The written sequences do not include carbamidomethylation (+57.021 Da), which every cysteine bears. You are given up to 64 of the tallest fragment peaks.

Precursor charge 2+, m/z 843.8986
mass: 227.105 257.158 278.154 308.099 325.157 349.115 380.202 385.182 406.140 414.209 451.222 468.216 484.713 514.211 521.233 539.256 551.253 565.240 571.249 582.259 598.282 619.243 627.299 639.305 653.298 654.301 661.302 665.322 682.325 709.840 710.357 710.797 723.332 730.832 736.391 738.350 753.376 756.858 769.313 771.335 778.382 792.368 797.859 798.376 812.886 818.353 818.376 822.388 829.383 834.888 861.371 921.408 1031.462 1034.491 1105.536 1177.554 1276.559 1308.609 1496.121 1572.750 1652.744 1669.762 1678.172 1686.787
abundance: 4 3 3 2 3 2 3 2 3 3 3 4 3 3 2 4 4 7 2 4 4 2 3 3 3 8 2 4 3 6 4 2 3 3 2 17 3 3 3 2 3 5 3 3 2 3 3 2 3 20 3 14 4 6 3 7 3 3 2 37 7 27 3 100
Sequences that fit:
1. NPGNQAALEHFETMK | confident
Mods: none | Formula: C72H111N21O24S | Bonds covered: 9 of 14 | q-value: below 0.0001 | Order not fixed by the main ion series: N4-A6, H10-E12, M14-K15
Assignments:
278.15: y2
792.37: y6
921.41: y7
1034.49: y8
1105.54: y9
709.84: y12^2
738.35: y13^2
1572.75: y14
582.26: b6
653.30: b7
1308.61: b12
565.24: b6-NH3
834.89: p-H2O^2
1686.79: p
385.18: internal NQAA
468.22: internal PGNQA
539.26: internal PGNQAA

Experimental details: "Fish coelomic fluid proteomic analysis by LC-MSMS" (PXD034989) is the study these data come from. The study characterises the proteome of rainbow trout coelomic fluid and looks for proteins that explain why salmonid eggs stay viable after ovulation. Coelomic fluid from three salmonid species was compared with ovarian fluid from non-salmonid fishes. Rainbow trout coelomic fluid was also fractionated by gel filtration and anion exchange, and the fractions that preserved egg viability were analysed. Protein digestion was performed with trypsin. The data come from timsTOF Pro.